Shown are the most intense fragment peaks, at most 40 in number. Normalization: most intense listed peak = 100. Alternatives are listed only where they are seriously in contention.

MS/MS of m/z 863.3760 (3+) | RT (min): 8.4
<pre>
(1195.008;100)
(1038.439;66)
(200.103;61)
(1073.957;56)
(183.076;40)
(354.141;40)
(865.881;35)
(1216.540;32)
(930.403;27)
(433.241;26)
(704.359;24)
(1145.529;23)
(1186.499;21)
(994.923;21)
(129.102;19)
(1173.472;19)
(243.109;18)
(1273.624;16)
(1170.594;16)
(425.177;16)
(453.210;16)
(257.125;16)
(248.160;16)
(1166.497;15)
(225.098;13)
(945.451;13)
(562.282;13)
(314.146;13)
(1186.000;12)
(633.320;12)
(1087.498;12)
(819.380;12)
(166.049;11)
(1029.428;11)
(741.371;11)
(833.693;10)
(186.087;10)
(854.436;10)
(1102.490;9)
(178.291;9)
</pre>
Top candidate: AQGGQASEEGADRN[Deamidated]GGPGEDAAEGQTK
Probability: 95%
Chemical formula: C100H158N34O47
Precursor error: +1.7 ppm
Backbone bonds with an ion: 16 of 26
Protein: Cell growth-regulating nucleolar protein (Lyar, Q08288)
Position in protein: 247-273
Protein's organism: Mus musculus
Neutral mass: 2587.106 Da
Order taken from the database: A1-Q2, G10-N14, P17-E19, G24-Q25, T26-K27
Interpreted peaks:
m/z 129.10: y1-H2O
m/z 183.08: b2-NH3
m/z 186.09: internal QG
m/z 200.10: b2
m/z 243.11: internal QGG
m/z 248.16: y2
m/z 257.13: b3
m/z 314.15: b4
m/z 425.18: b5-NH3
m/z 433.24: y4
m/z 562.28: y5
m/z 633.32: y6
m/z 704.36: y7
m/z 819.38: y8
m/z 865.88: y18^2+
m/z 930.40: y19^2+
m/z 994.92: y20^2+
m/z 1029.43: y21-H2O^2+
m/z 1038.44: y21^2+
m/z 1073.96: y22^2+
m/z 1102.49: y11
m/z 1166.50: y24^2+
m/z 1186.00: y25-H2O^2+
m/z 1186.50: y25-NH3^2+
m/z 1195.01: y25^2+
m/z 1216.54: y13

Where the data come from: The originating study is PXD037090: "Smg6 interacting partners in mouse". Biological source: Mus musculus. Enzyme used for proteolysis: trypsin. Precursors were fragmented using HCD; instrument: LTQ Orbitrap Elite.